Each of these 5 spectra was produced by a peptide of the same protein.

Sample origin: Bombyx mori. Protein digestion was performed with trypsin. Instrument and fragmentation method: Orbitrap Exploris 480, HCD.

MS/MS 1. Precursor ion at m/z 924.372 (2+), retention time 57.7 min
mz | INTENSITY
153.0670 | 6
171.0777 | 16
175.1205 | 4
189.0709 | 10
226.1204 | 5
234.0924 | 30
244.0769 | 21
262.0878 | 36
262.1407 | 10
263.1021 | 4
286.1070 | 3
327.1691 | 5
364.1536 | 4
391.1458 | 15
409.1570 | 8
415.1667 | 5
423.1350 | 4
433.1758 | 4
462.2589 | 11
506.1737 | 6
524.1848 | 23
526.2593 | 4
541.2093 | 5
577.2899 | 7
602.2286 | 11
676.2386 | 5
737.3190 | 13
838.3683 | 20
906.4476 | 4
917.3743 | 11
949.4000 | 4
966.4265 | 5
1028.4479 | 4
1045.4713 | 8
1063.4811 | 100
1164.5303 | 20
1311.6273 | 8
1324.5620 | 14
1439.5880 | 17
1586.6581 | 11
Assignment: C[Carbamidomethyl]TFDC[Carbamidomethyl]TPQTC[Carbamidomethyl]DSLDK (prob. 0.99)
Identified fragments: y2 (262.1407) | y4 (462.2589) | y5 (577.2899) | y6 (737.3190) | y7 (838.3683) | y8 (966.4265) | y9 (1063.4811) | y10 (1164.5303) | y11 (1324.5620) | y12 (1439.5880) | y13 (1586.6581) | b2 (262.0878) | b3 (409.1570) | b4 (524.1848) | y8-NH3 (949.4000) | y9-H2O (1045.4713) | b2-H2O (244.0769) | b3-H2O (391.1458) | b4-H2O (506.1737) | a2 (234.0924) | int PQ (226.1204) | int FD (263.1021) | int TPQ (327.1691) | int TFD (364.1536) | int FDC[Carbamidomethyl] (423.1350) | int PQTC[Carbamidomethyl]D (602.2286)

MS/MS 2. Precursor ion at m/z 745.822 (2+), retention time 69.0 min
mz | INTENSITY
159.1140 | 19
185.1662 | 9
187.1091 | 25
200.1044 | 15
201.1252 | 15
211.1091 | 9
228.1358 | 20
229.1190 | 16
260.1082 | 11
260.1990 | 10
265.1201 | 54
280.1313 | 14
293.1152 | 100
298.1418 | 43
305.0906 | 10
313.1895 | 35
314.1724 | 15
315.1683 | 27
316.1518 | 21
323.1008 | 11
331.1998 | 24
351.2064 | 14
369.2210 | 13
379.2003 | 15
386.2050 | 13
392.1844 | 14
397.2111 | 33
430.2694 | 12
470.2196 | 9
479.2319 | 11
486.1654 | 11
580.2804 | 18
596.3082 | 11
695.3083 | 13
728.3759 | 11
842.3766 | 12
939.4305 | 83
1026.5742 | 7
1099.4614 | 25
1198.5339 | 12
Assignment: YEVC[Carbamidomethyl]PFDTC[Carbamidomethyl]TAK (prob. 0.99)
Identified fragments: y4 (479.2319) | y5 (580.2804) | y6 (695.3083) | y7 (842.3766) | y8 (939.4305) | y8++ (470.2196) | y9 (1099.4614) | y10 (1198.5339) | b2 (293.1152) | b3 (392.1844) | y2-NH3 (201.1252) | a2 (265.1201) | int EV-H2O (211.1091) | int EV (229.1190) | int VC[Carbamidomethyl] (260.1082)

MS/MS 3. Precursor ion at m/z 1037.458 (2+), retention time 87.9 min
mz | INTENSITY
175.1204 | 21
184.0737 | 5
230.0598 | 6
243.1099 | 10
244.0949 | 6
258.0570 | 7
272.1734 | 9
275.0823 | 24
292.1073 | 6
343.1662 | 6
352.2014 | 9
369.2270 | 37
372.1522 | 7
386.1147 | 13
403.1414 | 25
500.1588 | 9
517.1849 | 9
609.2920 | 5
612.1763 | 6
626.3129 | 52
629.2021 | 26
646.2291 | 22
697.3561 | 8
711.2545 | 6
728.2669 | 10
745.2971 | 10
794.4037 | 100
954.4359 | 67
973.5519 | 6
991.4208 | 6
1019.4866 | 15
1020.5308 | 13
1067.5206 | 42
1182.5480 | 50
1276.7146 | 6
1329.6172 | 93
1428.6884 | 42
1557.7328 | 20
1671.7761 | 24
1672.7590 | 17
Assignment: C[Carbamidomethyl]NQNEVFDLC[Carbamidomethyl]PAPC[Carbamidomethyl]PPR (prob. 0.99)
Identified fragments: y1 (175.1204) | y2 (272.1734) | y3 (369.2270) | y5 (626.3129) | y6 (697.3561) | y7 (794.4037) | y8 (954.4359) | y9 (1067.5206) | y10 (1182.5480) | y11 (1329.6172) | y12 (1428.6884) | y13 (1557.7328) | y14 (1671.7761) | b2 (275.0823) | b3 (403.1414) | b4 (517.1849) | b5 (646.2291) | b6 (745.2971) | y3-NH3 (352.2014) | y5-NH3 (609.2920) | b2-NH3 (258.0570) | b3-NH3 (386.1147) | b4-NH3 (500.1588) | b5-NH3 (629.2021) | b6-NH3 (728.2669) | int NQ (243.1099) | int NE (244.0949) | int NEV (343.1662) | int QNE (372.1522)

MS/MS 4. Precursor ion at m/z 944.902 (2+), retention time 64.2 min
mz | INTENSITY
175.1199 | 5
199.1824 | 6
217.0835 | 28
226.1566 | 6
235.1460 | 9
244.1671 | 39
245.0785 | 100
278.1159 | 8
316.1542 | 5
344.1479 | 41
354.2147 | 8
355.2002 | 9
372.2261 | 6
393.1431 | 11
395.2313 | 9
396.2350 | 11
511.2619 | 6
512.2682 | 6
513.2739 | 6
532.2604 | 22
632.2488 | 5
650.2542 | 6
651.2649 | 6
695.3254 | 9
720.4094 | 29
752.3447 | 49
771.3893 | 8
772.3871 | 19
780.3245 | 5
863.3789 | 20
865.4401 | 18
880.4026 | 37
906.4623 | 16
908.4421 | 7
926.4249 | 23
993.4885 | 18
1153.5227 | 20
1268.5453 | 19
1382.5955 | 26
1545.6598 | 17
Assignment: DEVYNDC[Carbamidomethyl]IQGYC[Carbamidomethyl]QPK (prob. 0.99)
Identified fragments: y2 (244.1671) | y3 (372.2261) | y4 (532.2604) | y5 (695.3254) | y6 (752.3447) | y7 (880.4026) | y8 (993.4885) | y9 (1153.5227) | y10 (1268.5453) | y11 (1382.5955) | y12 (1545.6598) | b2 (245.0785) | b3 (344.1479) | y2-H2O (226.1566) | y3-H2O (354.2147) | y3-NH3 (355.2002) | y7-NH3 (863.3789) | a2 (217.0835) | a3 (316.1542) | int YN (278.1159) | int YND (393.1431)

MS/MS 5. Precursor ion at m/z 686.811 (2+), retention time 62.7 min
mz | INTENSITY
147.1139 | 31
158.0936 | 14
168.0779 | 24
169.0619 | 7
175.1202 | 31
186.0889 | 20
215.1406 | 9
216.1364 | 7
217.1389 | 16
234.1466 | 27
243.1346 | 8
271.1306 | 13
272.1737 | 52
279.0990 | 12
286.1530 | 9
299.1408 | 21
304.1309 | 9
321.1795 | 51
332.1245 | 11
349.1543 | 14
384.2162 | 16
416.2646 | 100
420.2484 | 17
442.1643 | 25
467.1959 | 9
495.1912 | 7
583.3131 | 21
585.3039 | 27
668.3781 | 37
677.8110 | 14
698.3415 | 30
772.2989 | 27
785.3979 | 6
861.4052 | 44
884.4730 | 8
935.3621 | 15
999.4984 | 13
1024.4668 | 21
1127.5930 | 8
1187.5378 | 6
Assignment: QGYYYDYVSSK (prob. 0.99)
Identified fragments: y1 (147.1139) | y2 (234.1466) | y3 (321.1795) | y4 (420.2484) | y5 (583.3131) | y6 (698.3415) | y7 (861.4052) | y8 (1024.4668) | y9 (1187.5378) | b2 (186.0889) | b3 (349.1543) | y2-H2O (216.1364) | b2-H2O (168.0779) | b2-NH3 (169.0619) | b3-NH3 (332.1245) | b4-NH3 (495.1912) | b6-H2O (772.2989) | b7-H2O (935.3621) | a2 (158.0936) | p-H2O++ (677.8110) | int YD (279.0990) | int YYD (442.1643)

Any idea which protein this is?
Zonadhesin-like (A0A8R2R4Q9).